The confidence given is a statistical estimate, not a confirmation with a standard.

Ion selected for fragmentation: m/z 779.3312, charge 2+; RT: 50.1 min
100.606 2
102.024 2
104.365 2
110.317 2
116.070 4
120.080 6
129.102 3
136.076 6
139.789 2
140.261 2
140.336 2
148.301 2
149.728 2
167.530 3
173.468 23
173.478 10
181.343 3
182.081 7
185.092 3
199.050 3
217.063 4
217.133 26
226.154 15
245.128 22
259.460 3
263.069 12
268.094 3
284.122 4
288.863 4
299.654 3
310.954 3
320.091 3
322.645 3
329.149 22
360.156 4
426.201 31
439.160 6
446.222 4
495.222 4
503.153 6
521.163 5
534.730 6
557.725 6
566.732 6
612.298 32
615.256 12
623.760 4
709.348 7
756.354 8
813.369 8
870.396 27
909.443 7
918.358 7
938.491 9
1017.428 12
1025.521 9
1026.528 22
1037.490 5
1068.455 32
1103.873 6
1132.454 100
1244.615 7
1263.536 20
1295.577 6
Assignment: M(+15.99)DGGGSPKGDVDPFY [0.99]
Modified residues: oxidation on M1
Formula: C67H96N16O25S
Precursor error: +1.6 ppm
Intensity explained: 50%
Protein: Sodium/potassium-transporting ATPase subunit gamma (FXYD2, P54710)
Protein positions: 6-20
Species: Homo sapiens
Neutral mass: 1556.648 Da
Residues whose order the peaks leave open: M1-D2, G4-S6, P7-D10
Explained peaks:
100.606 2 ?
102.024 2 ?
104.365 2 ?
110.317 2 ?
116.070 4 ?
120.080 6 immonium F
129.102 3 ?
136.076 6 immonium Y
139.789 2 ?
140.261 2 ?
140.336 2 ?
148.301 2 ?
149.728 2 ?
167.530 3 ?
173.468 23 ?
173.478 10 ?
181.343 3 ?
182.081 7 y1
185.092 3 ?
199.050 3 ?
217.063 4 ?
217.133 26 ?
226.154 15 ?
245.128 22 ?
259.460 3 ?
263.069 12 b2
268.094 3 ?
284.122 4 ?
288.863 4 ?
299.654 3 ?
310.954 3 ?
320.091 3 b3
322.645 3 ?
329.149 22 y2
360.156 4 int(DPF)
426.201 31 y3
439.160 6 ?
446.222 4 ?
495.222 4 ?
503.153 6 b6-H2O
521.163 5 b6
534.730 6 ?
557.725 6 b12-H2O^2
566.732 6 b12^2
612.298 32 int(PKGDVD)
615.256 12 b13^2
623.760 4 ?
709.348 7 ?
756.354 8 ?
813.369 8 ?
870.396 27 ?
909.443 7 ?
918.358 7 b10
938.491 9 ?
1017.428 12 b11
1025.521 9 ?
1026.528 22 ?
1037.490 5 y9
1068.455 32 b12-CH4SO
1103.873 6 ?
1132.454 100 b12
1244.615 7 ?
1263.536 20 ?
1295.577 6 y13

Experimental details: Taxon: Homo sapiens. Peptides presented by HLA-DQ8 were immunopurified from one EBV-transformed B lymphoblastoid cell line to identify linear, spliced and modified peptides. The design is a single sample split into HPLC fractions, with no comparison between conditions. The sample: material: B lymphoblastoid cells (EBV-transformed), HLA-DQ8 immunopurified peptides; extract: anti-HLA-DQ immunoaffinity, acid elution. The peptides were not produced by a protease digestion step. Analysis was carried out on Orbitrap Fusion.